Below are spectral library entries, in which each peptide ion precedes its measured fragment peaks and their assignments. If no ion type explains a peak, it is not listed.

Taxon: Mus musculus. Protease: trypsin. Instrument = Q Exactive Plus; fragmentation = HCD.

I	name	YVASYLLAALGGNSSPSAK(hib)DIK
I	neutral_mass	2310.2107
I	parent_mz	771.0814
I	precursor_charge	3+
"Product m/z","abundance","Ion"
"129.103","23","y1-H2O"
"136.076","98","imm. Y"
"147.113","15","y1"
"235.145","81","a2"
"249.160","14","int YL-CO"
"260.197","17","y2"
"263.140","39","b2"
"277.155","12","int YL"
"375.226","14","y3"
"422.743","15","y7^2+"
"435.224","12","int ASYL"
"585.289","39","int PSAK(hib)D"
"589.361","18","y4"
"660.394","11","y5"
"680.363","15","y13^2+"
"697.357","12","b6"
"747.430","16","y6"
"844.481","100","y7"
"931.509","25","y8"
"1018.543","18","y9"
"1246.640","19","y12"
ID confidence: strong, 90%

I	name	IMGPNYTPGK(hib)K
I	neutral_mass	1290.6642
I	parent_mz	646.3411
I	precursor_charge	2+
"Product m/z","abundance","Ion"
"104.053","5","imm. M"
"127.087","11","int GP-CO"
"129.103","5","y1-H2O"
"130.086","4","y1-NH3"
"136.076","7","imm. Y"
"147.113","6","y1"
"155.082","6","int GP"
"212.103","10","int PN"
"217.137","50","a2"
"245.132","8","b2"
"269.125","6","int GPN"
"302.153","4","b3"
"361.245","9","y2"
"369.214","16","int PGK(hib)"
"375.167","4","int PNY"
"418.266","9","y3"
"432.189","3","int GPNY"
"487.258","3","y8-NH3^2+"
"495.768","13","y8^2+"
"497.309","6","y4-H2O"
"515.321","100","y4"
"515.766","5","y9-NH3^2+"
"524.276","4","y9^2+"
"598.358","5","y5-H2O"
"616.369","27","y5"
"761.422","3","y6-H2O"
"779.432","15","y6"
"893.476","17","y7"
"990.529","10","y8"
"1047.552","32","y9"
"1178.584","6","y10"
ID confidence: strong, 90%

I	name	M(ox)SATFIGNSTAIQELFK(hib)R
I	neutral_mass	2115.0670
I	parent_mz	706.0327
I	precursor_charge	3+
"Product m/z","abundance","Ion"
"101.071","13","imm. Q"
"120.081","23","imm. F"
"171.076","10","b2-CH4SO"
"172.072","11","int GN"
"175.119","54","y1"
"207.080","11","a2"
"230.114","20","int QE-CO"
"235.074","28","b2"
"258.108","12","int QE"
"306.115","15","b3"
"371.192","11","int IQE"
"389.150","13","b4-H2O"
"389.252","19","y2"
"444.751","11","y6-H2O^2+"
"536.222","22","b5-H2O"
"536.321","50","y3"
"554.228","13","b5"
"649.405","58","y4"
"667.316","11","b6"
"760.439","12","y5-H2O"
"778.450","60","y5"
"889.490","24","y6-NH3"
"906.507","100","y6"
"1019.598","38","y7"
"1090.626","31","y8"
ID confidence: strong, 90%

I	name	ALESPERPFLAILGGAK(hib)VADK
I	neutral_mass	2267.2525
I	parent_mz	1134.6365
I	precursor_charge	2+
"Product m/z","abundance","Ion"
"129.103","31","y1-H2O"
"130.087","28","y1-NH3"
"147.113","44","y1"
"157.134","28","a2"
"185.129","27","b2"
"262.140","57","y2"
"333.178","100","y3"
"343.200","15","int GAK(hib)"
"400.219","16","int GGAK(hib)"
"432.246","49","y4"
"606.327","34","b11^2+"
"646.378","21","y5"
"662.868","14","b12^2+"
"774.436","14","y7"
"783.404","23","b7"
"831.459","30","y8"
"944.543","15","y9"
"978.052","18","y18^2+"
"1027.532","14","b9"
"1125.640","13","p-H2O^2+"
"1126.127","16","p-NH3^2+"
"1140.608","18","b10"
"1211.650","53","b11"
"1296.729","35","a12"
"1324.732","51","b12"
"1409.822","29","a13"
"1437.826","34","b13"
"1494.830","15","b14"
"1594.902","30","a16"
"1622.890","36","b16"
ID confidence: strong, 90%